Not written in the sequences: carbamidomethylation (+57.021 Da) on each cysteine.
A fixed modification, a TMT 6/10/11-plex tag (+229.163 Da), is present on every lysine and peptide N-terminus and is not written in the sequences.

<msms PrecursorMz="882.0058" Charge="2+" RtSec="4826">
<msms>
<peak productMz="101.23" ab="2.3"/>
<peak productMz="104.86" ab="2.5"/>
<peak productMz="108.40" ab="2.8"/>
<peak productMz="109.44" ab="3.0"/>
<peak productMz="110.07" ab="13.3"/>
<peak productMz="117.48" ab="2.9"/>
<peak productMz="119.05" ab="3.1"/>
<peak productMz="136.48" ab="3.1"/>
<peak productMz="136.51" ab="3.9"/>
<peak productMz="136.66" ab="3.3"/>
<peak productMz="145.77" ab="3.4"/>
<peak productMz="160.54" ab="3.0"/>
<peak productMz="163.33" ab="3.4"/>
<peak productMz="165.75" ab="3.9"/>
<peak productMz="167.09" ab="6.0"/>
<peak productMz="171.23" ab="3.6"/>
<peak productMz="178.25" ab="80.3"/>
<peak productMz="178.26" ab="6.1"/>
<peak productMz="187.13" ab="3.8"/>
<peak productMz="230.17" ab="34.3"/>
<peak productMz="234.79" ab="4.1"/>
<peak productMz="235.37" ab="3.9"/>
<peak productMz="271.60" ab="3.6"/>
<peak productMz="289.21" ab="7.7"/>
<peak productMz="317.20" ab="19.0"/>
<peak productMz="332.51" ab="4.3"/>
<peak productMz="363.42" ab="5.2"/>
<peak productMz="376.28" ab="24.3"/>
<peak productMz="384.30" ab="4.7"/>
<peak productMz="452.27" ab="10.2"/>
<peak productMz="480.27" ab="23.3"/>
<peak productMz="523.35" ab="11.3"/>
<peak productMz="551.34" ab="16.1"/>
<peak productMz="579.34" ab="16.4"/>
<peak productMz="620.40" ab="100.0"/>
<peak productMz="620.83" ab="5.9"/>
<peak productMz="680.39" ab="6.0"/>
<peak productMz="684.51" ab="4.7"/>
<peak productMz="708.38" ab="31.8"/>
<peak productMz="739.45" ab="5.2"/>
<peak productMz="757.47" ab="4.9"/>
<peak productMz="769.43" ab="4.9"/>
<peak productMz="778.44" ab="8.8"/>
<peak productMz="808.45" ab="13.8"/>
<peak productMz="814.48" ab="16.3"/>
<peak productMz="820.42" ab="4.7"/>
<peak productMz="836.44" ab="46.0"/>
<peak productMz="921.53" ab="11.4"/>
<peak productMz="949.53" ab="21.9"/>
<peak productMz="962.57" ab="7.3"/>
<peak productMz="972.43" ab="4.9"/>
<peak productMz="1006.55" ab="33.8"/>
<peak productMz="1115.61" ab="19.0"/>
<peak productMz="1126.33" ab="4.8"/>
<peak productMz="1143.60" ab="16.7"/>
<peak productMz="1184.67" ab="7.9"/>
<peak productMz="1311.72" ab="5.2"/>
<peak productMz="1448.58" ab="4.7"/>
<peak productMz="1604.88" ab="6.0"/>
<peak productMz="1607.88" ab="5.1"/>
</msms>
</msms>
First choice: SYVEQIGHPFK (prob. 99%)
PTMs: only the fixed ones; Elemental formula: C77[13C]8H129N17[15N]2O21; Error: +8.6 ppm; Intensity explained: 69%; Protein's organism: Desulfitobacterium hafniense; Precursor neutral mass: 1761.997 Da; Residues whose order the peaks leave open: none
Interpreted peaks: y1 = 376.28, y2 = 523.35, y3 = 620.40, y4 = 757.47, y5 = 814.48, y8 = 1184.67, b1 = 317.20, b2 = 480.27, b3 = 579.34, b4 = 708.38, b5 = 836.44, b6 = 949.53, b7 = 1006.55, b8 = 1143.60, b9++ = 620.83, y4-H2O = 739.45, a1 = 289.21, a2 = 452.27, a3 = 551.34, a4 = 680.39, a5 = 808.45, a6 = 921.53, a8 = 1115.61, H immonium = 110.07, cleaved tag = 230.17

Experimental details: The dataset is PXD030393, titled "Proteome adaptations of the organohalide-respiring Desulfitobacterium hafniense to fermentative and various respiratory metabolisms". The specimen is from Desulfitobacterium hafniense DCB-2. Digestion of the proteins employed trypsin. Mass spectrometer: Orbitrap Fusion Lumos. Fragmentation method: HCD.